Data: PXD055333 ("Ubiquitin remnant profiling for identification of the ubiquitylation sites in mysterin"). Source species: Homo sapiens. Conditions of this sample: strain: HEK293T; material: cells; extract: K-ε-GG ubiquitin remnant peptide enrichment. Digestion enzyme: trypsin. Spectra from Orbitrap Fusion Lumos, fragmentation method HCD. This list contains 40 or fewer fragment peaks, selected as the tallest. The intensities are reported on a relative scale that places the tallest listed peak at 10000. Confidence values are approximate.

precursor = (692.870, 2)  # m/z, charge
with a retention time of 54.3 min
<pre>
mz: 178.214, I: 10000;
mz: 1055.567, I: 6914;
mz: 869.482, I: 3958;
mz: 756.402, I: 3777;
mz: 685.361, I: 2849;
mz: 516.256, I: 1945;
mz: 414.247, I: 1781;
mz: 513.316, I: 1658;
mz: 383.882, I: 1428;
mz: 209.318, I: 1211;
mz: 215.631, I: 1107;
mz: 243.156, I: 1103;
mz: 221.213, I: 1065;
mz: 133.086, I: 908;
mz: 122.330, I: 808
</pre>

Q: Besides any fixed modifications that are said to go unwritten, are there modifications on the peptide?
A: Yes, this peptide carries a diglycine remnant of ubiquitin on K2.

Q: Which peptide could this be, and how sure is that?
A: SK[+114.0429]WLAGDVPAAR [0.99]

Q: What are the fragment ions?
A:
414.247  y4
513.316  y5
516.256  b3
685.361  y7
756.402  y8
869.482  y9
1055.567  y10

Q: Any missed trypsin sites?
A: The peptide contains none.

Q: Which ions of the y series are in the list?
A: y4, y5, y7, y8, y9 and y10.

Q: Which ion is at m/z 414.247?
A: The peak at m/z 414.247 comes from y4, that is, the last 4 residues (PAAR), charge 1+.